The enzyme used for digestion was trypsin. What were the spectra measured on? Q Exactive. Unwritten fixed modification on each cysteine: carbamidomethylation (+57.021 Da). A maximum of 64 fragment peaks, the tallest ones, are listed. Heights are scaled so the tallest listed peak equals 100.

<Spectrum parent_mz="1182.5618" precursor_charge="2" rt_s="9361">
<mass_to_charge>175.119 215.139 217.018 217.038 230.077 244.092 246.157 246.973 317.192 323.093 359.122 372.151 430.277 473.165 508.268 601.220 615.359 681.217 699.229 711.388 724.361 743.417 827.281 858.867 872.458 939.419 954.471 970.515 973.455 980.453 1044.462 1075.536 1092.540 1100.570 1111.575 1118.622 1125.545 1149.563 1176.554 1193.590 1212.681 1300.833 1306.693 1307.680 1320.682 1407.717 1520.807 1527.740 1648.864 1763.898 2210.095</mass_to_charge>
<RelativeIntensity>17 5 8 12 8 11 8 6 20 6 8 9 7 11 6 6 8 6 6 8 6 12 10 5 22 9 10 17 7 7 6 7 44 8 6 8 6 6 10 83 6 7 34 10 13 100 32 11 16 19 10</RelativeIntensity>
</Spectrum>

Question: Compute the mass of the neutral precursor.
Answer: Computed: 2363.109 Da. Method: (m/z − 1.00728) × 2.

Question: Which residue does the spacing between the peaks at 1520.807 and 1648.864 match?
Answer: The gap equals 128.057 and corresponds to glutamine (Q), which has a residue mass of 128.059.

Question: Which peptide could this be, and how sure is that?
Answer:
1) NDENQDQITITGYEQNAIAAR, near certain

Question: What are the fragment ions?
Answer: 175.12 (y1 +R) | 246.16 (y2 +A) | 317.19 (y3 +A) | 430.28 (y4 +I) | 615.36 (y6 +NA) | 743.42 (y7 +Q) | 872.46 (y8 +E) | 1092.54 (y10 +GY) | 1193.59 (y11 +T) | 1407.72 (y13 +TI) | 1520.81 (y14 +I) | 1648.86 (y15 +Q) | 1763.90 (y16 +D) | 1125.55 (y20 2+) | 230.08 (b2 +ND) | 359.12 (b3 +E) | 473.17 (b4 +N) | 601.22 (b5 +Q) | 1176.55 (y11-NH3) | 699.23 (b6-NH3) | 827.28 (b7-NH3) | 215.14 (internal IT) | 244.09 (internal EN) | 372.15 (internal ENQ)

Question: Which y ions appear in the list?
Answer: y1, y2, y3, y4, y6, y7, y8, y10, y11, y13, y14, y15, y16 and y20.